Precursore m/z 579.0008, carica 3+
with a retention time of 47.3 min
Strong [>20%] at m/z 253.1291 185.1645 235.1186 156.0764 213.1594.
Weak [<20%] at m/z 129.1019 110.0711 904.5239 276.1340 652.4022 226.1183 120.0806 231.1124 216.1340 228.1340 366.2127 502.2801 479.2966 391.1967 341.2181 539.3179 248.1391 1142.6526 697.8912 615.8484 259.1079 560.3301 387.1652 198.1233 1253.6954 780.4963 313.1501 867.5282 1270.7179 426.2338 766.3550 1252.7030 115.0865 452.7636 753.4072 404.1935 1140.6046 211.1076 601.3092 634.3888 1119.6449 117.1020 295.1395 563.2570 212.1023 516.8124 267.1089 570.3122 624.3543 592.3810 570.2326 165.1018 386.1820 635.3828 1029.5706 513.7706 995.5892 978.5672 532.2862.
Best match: IVQFQSKPNTILLPH
Match probability: 99%
Theoretical neutral mass: 1733.9828 Da; Share of listed intensity explained: 75%; Backbone bonds with an ion: 11 of 14; Precursor neutral mass: 1733.981 Da; Peptide ends: one end was not made by the enzyme; Order taken from the database: I1-V2, P8-T10
Peak identities:
ion	m/z
y2	253.1291
a2	185.1645
y2-H2O	235.1186
y1	156.0764
b2	213.1594
imm. H	110.0711
y8	904.5239
int(QF)	276.1340
int(PNTILL)	652.4022
imm. F	120.0806
int(SK)	216.1340
int(VQ)	228.1340
y3	366.2127
y4	479.2966
b3	341.2181
int(PNTIL)	539.3179
int(QF-CO)	248.1391
y12^2+	697.8912
y11-NH3^2+	615.8484
y10^2+	560.3301
int(SK-H2O)	198.1233
int(PNT)	313.1501
int(PNTI)	426.2338
y8^2+	452.7636
y13-NH3^2+	753.4072
int(QFQ)	404.1935
y10	1119.6449
int(PNT-H2O)	295.1395
int(PN)	212.1023
y9^2+	516.8124
y11^2+	624.3543
y5	592.3810

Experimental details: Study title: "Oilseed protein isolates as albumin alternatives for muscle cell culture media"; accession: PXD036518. Digest: trypsin. Instrument: Orbitrap Exploris 480 (fragmentation by HCD).